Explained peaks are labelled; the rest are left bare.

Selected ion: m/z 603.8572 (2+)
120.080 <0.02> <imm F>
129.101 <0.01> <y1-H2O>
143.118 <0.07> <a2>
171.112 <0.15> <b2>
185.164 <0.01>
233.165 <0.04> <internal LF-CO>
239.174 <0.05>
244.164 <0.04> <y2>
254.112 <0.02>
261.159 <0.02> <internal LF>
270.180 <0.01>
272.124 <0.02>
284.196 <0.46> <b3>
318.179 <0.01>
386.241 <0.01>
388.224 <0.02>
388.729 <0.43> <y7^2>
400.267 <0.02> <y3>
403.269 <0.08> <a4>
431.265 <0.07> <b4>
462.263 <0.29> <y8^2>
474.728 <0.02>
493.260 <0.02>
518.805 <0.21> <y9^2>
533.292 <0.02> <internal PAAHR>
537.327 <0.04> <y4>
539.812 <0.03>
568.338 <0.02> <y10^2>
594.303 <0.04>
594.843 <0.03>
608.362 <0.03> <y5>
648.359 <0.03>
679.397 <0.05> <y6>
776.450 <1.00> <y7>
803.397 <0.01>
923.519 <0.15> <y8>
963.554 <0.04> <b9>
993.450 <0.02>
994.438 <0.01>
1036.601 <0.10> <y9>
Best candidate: AVLFPAAHRPK
ID confidence: 0.99
Other contenders: none close
Modifications: none
Chemical formula: C57H91N17O12
Calculated monoisotopic mass: 1205.7033 Da
Error: -2.9 ppm
Intensity explained: 90%
Observed mass: 1205.700 Da
Stretches of unproven order: P10-K11

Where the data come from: Tandem mass spectra were obtained by HCD. The sample consists of synthetic peptides.